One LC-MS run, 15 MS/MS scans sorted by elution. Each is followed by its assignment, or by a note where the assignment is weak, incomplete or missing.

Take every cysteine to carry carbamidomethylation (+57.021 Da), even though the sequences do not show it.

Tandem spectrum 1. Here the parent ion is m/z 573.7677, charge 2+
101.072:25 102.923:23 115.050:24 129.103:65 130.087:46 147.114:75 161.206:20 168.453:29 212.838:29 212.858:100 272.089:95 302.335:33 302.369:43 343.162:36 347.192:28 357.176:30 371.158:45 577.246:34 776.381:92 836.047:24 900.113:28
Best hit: (+27.99)-ENVAKDDAEK
Posterior probability: 0.90
Chemical formula: C46H75N13O21
Backbone bonds with an ion: 6 of 9
Protein match: Large ribosomal subunit protein bL12m (MNP1, P53163)
Measured neutral mass: 1145.521 Da
Marked peaks:
- 147.11: y1
- 347.19: y3
- 577.25: y5
- 776.38: y7
- 272.09: b2
- 371.16: b3
- 343.16: b6(2+)
- 129.10: y1-18
- 130.09: y1-17

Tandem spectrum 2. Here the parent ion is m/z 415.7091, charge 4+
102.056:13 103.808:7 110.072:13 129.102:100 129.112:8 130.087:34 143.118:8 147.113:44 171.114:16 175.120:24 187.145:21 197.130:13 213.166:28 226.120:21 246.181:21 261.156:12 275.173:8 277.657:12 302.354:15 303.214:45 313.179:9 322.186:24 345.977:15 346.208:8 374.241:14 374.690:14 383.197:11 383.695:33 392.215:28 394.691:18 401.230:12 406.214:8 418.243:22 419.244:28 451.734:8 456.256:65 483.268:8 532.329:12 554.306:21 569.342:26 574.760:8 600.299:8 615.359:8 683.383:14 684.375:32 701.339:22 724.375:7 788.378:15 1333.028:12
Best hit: AKN(+0.98)GAGSATLSM(+15.99)AHAGAK
Posterior probability: 0.90
Chemical formula: C67H114N22O25S
Backbone bonds with an ion: 7 of 17
Protein match: Malate dehydrogenase, mitochondrial (MDH1, P17505)
Measured neutral mass: 1658.807 Da
Marked peaks:
- 147.11: y1
- 275.17: y3
- 346.21: y4
- 483.27: y5
- 554.31: y6
- 277.66: y6(2+)
- 701.34: y7
- 788.38: y8
- 394.69: y8(2+)
- 129.10: y1-18
- 130.09: y1-17
- 724.38: y8-64
- 600.30: y13-18(2+)
- 110.07: imm. H

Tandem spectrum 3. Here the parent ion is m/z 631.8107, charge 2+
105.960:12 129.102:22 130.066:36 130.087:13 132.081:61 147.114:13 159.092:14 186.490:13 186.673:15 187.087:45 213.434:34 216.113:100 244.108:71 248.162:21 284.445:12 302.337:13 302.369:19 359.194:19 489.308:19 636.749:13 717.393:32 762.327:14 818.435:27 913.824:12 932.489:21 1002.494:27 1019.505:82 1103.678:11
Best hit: GWSNTNNLQTK
Posterior probability: 0.99
Chemical formula: C53H83N17O19
Backbone bonds with an ion: 7 of 10
Protein match: Non-selective voltage-gated ion channel 1 (POR1, P04840)
Measured neutral mass: 1261.607 Da
Termini: one end was not made by the enzyme
Marked peaks:
- 147.11: y1
- 248.16: y2
- 489.31: y4
- 717.39: y6
- 359.19: y6(2+)
- 818.44: y7
- 932.49: y8
- 1019.51: y9
- 244.11: b2
- 129.10: y1-18
- 130.09: y1-17
- 1002.49: y9-17
- 216.11: a2
- 159.09: imm. W

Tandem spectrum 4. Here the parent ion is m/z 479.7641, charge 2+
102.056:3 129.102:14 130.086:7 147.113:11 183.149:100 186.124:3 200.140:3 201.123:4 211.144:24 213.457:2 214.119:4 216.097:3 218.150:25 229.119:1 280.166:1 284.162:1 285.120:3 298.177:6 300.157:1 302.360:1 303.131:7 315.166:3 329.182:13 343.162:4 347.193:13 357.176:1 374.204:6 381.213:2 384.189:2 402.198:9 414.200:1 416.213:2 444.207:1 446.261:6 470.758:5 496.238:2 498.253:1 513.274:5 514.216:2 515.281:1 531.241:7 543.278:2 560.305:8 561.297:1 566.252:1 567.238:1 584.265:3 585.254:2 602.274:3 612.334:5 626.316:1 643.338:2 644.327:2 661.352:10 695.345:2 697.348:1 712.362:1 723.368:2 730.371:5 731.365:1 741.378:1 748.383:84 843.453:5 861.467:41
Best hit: PLSTNVEAK
Posterior probability: 0.99
Chemical formula: C41H71N11O15
Backbone bonds with an ion: 8 of 8
Protein match: Non-selective voltage-gated ion channel 1 (POR1, P04840)
Measured neutral mass: 957.514 Da
Termini: one end was not made by the enzyme
Marked peaks:
- 147.11: y1
- 218.15: y2
- 347.19: y3
- 446.26: y4
- 560.31: y5
- 661.35: y6
- 748.38: y7
- 861.47: y8
- 211.14: b2
- 298.18: b3
- 612.33: b6
- 741.38: b7
- 129.10: y1-18
- 130.09: y1-17
- 200.14: y2-18
- 201.12: y2-17
- 329.18: y3-18
- 543.28: y5-17
- 643.34: y6-18
- 644.33: y6-17
- 730.37: y7-18
- 731.37: y7-17
- 843.45: y8-18
- 280.17: b3-18
- 381.21: b4-18
- 496.24: b5-17
- 723.37: b7-18
- 183.15: a2
- 470.76: prec-18(2+)
- 186.12: internal-NV-28
- 214.12: internal-NV
- 216.10: internal-TN
- 229.12: internal-VE
- 285.12: internal-STN-18
- 300.16: internal-VEA
- 303.13: internal-STN
- 315.17: internal-TNV
- 343.16: internal-NVE
- 402.20: internal-STNV
- 414.20: internal-NVEA
- 416.21: internal-LSTN
- 444.21: internal-TNVE
- 102.06: imm. E

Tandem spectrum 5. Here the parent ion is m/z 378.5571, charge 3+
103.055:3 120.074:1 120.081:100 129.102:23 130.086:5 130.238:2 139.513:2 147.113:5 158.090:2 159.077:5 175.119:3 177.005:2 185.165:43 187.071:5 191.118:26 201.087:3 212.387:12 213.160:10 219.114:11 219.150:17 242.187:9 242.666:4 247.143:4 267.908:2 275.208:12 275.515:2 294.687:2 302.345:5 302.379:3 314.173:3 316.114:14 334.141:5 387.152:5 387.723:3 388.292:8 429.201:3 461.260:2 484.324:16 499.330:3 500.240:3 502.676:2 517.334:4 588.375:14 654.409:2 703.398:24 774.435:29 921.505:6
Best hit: IVFADAELKK
Posterior probability: 0.99
Chemical formula: C53H88N12O15
Backbone bonds with an ion: 8 of 9
Protein match: Potassium-activated aldehyde dehydrogenase, mitochondrial (ALD4, P46367)
Measured neutral mass: 1132.649 Da
Termini: one end was not made by the enzyme
Marked peaks:
- 147.11: y1
- 275.21: y2
- 388.29: y3
- 517.33: y4
- 588.38: y5
- 294.69: y5(2+)
- 703.40: y6
- 774.44: y7
- 387.72: y7(2+)
- 921.51: y8
- 461.26: y8(2+)
- 213.16: b2
- 129.10: y1-18
- 130.09: y1-17
- 185.17: a2
- 159.08: internal-AD-28
- 187.07: internal-AD
- 191.12: internal-FA-28
- 201.09: internal-AE
- 219.11: internal-FA
- 219.15: internal-VF-28
- 242.19: internal-LK
- 247.14: internal-VF
- 314.17: internal-AEL
- 316.11: internal-DAE
- 334.14: internal-FAD
- 387.15: internal-ADAE
- 429.20: internal-DAEL
- 120.08: imm. F

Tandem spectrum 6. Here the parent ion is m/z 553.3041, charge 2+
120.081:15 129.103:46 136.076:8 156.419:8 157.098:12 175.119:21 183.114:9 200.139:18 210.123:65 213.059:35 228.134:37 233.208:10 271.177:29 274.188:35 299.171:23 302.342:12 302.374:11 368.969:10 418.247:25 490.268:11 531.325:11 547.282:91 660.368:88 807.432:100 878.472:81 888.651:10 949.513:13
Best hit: (+27.99)-KAAFLGSEVR
Posterior probability: 0.90
Chemical formula: C49H80N14O15
Backbone bonds with an ion: 7 of 9
Protein match: Cytochrome b-c1 complex subunit 1, mitochondrial (COR1, P07256)
Measured neutral mass: 1104.594 Da
Marked peaks:
- 175.12: y1
- 274.19: y2
- 547.28: y5
- 660.37: y6
- 807.43: y7
- 878.47: y8
- 949.51: y9
- 157.10: b1
- 228.13: b2
- 299.17: b3
- 210.12: b2-18
- 129.10: a1
- 200.14: a2
- 271.18: a3
- 120.08: imm. F

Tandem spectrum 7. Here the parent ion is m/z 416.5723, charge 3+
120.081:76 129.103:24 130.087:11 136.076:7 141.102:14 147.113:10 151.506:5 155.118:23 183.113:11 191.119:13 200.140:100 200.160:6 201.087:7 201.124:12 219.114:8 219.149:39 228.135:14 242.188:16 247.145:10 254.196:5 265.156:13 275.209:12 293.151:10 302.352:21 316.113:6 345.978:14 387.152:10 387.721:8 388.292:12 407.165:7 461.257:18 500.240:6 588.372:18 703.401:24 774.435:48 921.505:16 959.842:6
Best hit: NIVFADAELKK
Posterior probability: 0.99
Chemical formula: C57H94N14O17
Backbone bonds with an ion: 8 of 10
Protein match: Potassium-activated aldehyde dehydrogenase, mitochondrial (ALD4, P46367)
Measured neutral mass: 1246.695 Da
Termini: one end was not made by the enzyme
Marked peaks:
- 147.11: y1
- 275.21: y2
- 388.29: y3
- 588.37: y5
- 703.40: y6
- 774.44: y7
- 387.72: y7(2+)
- 921.51: y8
- 461.26: y8(2+)
- 228.14: b2
- 129.10: y1-18
- 130.09: y1-17
- 200.14: a2
- 191.12: internal-FA-28
- 201.09: internal-AE
- 219.11: internal-FA
- 219.15: internal-VF-28
- 242.19: internal-LK
- 247.15: internal-VF
- 316.11: internal-DAE
- 387.15: internal-ADAE
- 120.08: imm. F

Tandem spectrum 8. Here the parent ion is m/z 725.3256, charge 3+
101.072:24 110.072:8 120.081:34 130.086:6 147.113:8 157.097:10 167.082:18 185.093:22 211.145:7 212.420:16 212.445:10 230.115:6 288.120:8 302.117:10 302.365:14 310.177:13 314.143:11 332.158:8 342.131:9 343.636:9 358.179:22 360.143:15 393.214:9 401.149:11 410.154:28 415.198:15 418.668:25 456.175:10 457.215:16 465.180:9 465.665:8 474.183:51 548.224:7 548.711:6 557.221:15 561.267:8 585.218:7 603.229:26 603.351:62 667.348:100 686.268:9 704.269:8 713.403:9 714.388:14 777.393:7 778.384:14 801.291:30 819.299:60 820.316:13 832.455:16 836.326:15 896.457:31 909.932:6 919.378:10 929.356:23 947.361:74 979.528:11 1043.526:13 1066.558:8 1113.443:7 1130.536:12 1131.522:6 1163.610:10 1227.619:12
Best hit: (+27.99)-HGHNETDQPSFTQPLM(+15.99)YK
Posterior probability: 0.90
Chemical formula: C94H136N26O32S
Backbone bonds with an ion: 12 of 17
Protein match: 2-oxoglutarate dehydrogenase, mitochondrial (KGD1, P20967)
Measured neutral mass: 2172.955 Da
Marked peaks:
- 147.11: y1
- 310.18: y2
- 457.22: y3
- 667.35: y5
- 896.46: y7
- 1043.53: y8
- 1227.62: y10
- 360.14: b3
- 474.18: b4
- 603.23: b5
- 302.12: b5(2+)
- 704.27: b6
- 819.30: b7
- 410.15: b7(2+)
- 947.36: b8
- 130.09: y1-17
- 393.21: y3-64
- 603.35: y5-64
- 778.38: y6-17
- 832.46: y7-64
- 979.53: y8-64
- 1066.56: y9-64
- 1163.61: y10-64
- 342.13: b3-18
- 456.18: b4-18
- 585.22: b5-18
- 686.27: b6-18
- 343.64: b6-18(2+)
- 801.29: b7-18
- 401.15: b7-18(2+)
- 929.36: b8-18
- 465.18: b8-18(2+)
- 465.67: b8-17(2+)
- 1113.44: b10-18
- 557.22: b10-18(2+)
- 157.10: internal-PS-28
- 167.08: internal-PS-18
- 185.09: internal-PS
- 211.15: internal-PL
- 230.12: internal-TQ
- 358.18: internal-PLM(+15.99)
- 561.27: internal-PSFTQ
- 101.07: imm. Q
- 110.07: imm. H
- 120.08: imm. F

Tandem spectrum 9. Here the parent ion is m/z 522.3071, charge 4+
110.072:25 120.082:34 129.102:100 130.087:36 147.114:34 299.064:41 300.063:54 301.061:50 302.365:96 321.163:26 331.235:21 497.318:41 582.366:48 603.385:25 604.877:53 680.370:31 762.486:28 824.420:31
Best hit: KQLLRPGVTLGVGSSFDALK
Posterior probability: 0.90
Chemical formula: C94H160N26O27
Backbone bonds with an ion: 6 of 19
Protein match: Non-selective voltage-gated ion channel 1 (POR1, P04840)
Measured neutral mass: 2085.199 Da
Termini: one end was not made by the enzyme
Marked peaks:
- 147.11: y1
- 331.24: y3
- 680.37: y6
- 824.42: y8
- 497.32: b9(2+)
- 582.37: b11(2+)
- 129.10: y1-18
- 130.09: y1-17
- 120.08: imm. F

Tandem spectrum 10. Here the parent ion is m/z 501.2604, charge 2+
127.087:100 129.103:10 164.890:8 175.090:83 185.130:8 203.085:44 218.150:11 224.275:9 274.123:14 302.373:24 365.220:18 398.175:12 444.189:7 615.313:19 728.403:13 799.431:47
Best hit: AMALSYFAK
Posterior probability: 0.99
Chemical formula: C47H72N10O12S
Backbone bonds with an ion: 5 of 8
Protein match: Non-selective voltage-gated ion channel 1 (POR1, P04840)
Measured neutral mass: 1000.506 Da
Termini: one end was not made by the enzyme
Marked peaks:
- 218.15: y2
- 365.22: y3
- 615.31: y5
- 728.40: y6
- 799.43: y7
- 203.09: b2
- 274.12: b3
- 129.10: y1-18
- 175.09: a2
- 185.13: internal-AL
- 398.18: internal-SYF

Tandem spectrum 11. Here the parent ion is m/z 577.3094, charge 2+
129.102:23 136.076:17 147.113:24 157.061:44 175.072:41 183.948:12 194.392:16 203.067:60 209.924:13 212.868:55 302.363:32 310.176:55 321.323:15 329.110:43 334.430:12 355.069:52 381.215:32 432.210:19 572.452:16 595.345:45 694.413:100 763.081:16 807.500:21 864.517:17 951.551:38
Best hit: SDSGIVTLAYK
Posterior probability: 0.99
Chemical formula: C51H84N12O18
Backbone bonds with an ion: 8 of 10
Protein match: Non-selective voltage-gated ion channel 1 (POR1, P04840)
Measured neutral mass: 1152.604 Da
Termini: one end was not made by the enzyme
Marked peaks:
- 147.11: y1
- 310.18: y2
- 381.22: y3
- 595.35: y5
- 694.41: y6
- 807.50: y7
- 864.52: y8
- 951.55: y9
- 203.07: b2
- 129.10: y1-18
- 329.11: b4-18
- 175.07: a2
- 136.08: imm. Y

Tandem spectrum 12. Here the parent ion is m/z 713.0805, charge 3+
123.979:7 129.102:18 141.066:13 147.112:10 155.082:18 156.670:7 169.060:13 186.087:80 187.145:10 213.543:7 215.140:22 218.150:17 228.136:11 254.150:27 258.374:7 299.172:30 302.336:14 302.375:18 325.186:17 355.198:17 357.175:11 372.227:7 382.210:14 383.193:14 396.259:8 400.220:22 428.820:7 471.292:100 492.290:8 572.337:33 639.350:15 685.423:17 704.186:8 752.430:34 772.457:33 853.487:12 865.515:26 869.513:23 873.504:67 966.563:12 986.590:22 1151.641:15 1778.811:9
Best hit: ANLTPGLKNELITSLTPGVAK
Posterior probability: 0.99
Chemical formula: C95H165N25O30
Backbone bonds with an ion: 11 of 20
Protein match: Non-selective voltage-gated ion channel 1 (POR1, P04840)
Measured neutral mass: 2136.220 Da
Termini: one end was not made by the enzyme
Marked peaks:
- 147.11: y1
- 218.15: y2
- 471.29: y5
- 572.34: y6
- 685.42: y7
- 772.46: y8
- 873.50: y9
- 986.59: y10
- 869.51: y17(2+)
- 186.09: b2
- 299.17: b3
- 400.22: b4
- 1151.64: b11
- 129.10: y1-18
- 169.06: b2-17
- 382.21: b4-18
- 383.19: b4-17
- 372.23: a4
- 155.08: internal-PG
- 187.15: internal-LT-28
- 215.14: internal-LT
- 228.14: internal-NL
- 254.15: internal-PGV
- 325.19: internal-PGVA
- 355.20: internal-TPGV
- 357.18: internal-NEL
- 396.26: internal-PGLK
- 639.35: internal-PGLKNE

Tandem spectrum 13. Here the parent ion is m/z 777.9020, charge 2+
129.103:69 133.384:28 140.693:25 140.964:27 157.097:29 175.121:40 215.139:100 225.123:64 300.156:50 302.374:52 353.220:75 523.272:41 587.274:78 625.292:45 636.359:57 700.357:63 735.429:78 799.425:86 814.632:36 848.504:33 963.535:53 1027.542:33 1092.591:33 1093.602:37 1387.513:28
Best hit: ELGVEDIVLGM(+15.99)AHR
Posterior probability: 0.90
Chemical formula: C66H111N19O22S
Backbone bonds with an ion: 6 of 13
Protein match: 2-oxoglutarate dehydrogenase, mitochondrial (KGD1, P20967)
Measured neutral mass: 1553.789 Da
Termini: one end was not made by the enzyme
Marked peaks:
- 175.12: y1
- 587.27: y5
- 700.36: y6
- 799.43: y7
- 1027.54: y9
- 300.16: b3
- 523.27: y5-64
- 636.36: y6-64
- 735.43: y7-64
- 963.54: y9-64
- 225.12: b2-18
- 215.14: a2
- 129.10: internal-GV-28
- 157.10: internal-GV

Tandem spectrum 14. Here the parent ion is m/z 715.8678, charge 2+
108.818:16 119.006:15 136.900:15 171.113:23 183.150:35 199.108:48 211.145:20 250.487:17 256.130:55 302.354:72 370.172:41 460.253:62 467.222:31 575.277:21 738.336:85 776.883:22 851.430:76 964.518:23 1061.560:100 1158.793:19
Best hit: (+27.99)-GLGNPLLYDGVER
Posterior probability: 0.90
Chemical formula: C63H99N17O21
Backbone bonds with an ion: 8 of 12
Protein match: Cytochrome b-c1 complex subunit 2, mitochondrial (QCR2, P07257)
Measured neutral mass: 1429.721 Da
Marked peaks:
- 460.25: y4
- 575.28: y5
- 738.34: y6
- 851.43: y7
- 964.52: y8
- 1061.56: y9
- 199.11: b2
- 256.13: b3
- 370.17: b4
- 467.22: b5
- 171.11: a2
- 183.15: internal-PL-28
- 211.15: internal-PL

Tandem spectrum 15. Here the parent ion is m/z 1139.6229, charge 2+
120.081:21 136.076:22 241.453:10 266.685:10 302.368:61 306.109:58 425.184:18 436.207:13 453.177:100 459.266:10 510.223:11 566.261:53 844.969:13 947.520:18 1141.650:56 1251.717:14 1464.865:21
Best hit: (+27.99)-NYFLFTPLLPSTPVGTIELK
Posterior probability: 0.40
Measured neutral mass: 2277.231 Da
Marked peaks:
- 1141.65: y11
- 1464.87: y14
- 306.11: b2
- 453.18: b3
- 566.26: b4
- 425.18: a3
- 120.08: imm. F
- 136.08: imm. Y

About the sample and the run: The specimen is from Saccharomyces cerevisiae. Complexome profiling of yeast mitochondria: digitonin-solubilised mitochondrial protein assemblies were separated by blue native gel electrophoresis, the gel lane was cryo-sliced into 0.3 mm slices and each slice was analysed by quantitative LC-MS to build abundance-mass profiles for the mitochondrial proteome. The profiles were used to find assemblies and quality-control factors at the protein import gate. Protein cleavage by trypsin. MS used: Orbitrap Exploris 480.